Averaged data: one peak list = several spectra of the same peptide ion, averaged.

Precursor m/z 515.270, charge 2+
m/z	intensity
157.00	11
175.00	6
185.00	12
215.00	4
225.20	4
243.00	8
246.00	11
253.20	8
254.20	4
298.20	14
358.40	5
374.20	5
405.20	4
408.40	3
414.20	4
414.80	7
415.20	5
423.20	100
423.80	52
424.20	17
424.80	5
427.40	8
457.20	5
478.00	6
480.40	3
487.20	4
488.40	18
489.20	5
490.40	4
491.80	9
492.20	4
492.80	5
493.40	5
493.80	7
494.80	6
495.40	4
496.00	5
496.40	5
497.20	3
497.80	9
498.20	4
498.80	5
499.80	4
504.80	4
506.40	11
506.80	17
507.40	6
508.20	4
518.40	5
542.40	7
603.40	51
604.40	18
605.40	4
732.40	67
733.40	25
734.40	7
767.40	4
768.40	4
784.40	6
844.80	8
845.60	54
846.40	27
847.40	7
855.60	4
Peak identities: 298.20 b3 | 423.20 y7(2+) | 427.40 b4 | 488.40 y4 | 489.20 y4 iso1 | 506.40 precursor-18(2+) | 542.40 b5 | 603.40 y5 | 604.40 y5 iso1 | 732.40 y6 | 733.40 y6 iso1 | 767.40 b7-17 | 784.40 b7 | 845.60 y7 | 846.40 y7 iso1 | 855.60 b8
Top hit: AIIEDNQAR
Assignment confidence: secure, 99%
Modifications: none
Theoretical neutral mass: 1028.5251 Da
Intensity explained: 55%
Backbone bonds with an ion: 6 of 8
Stretches of unproven order: A1-I2, N6-Q7

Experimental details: Taxonomy: Danio rerio. Fragmentation type: CID. Fragment masses are of low resolution, good to about 0.5 m/z.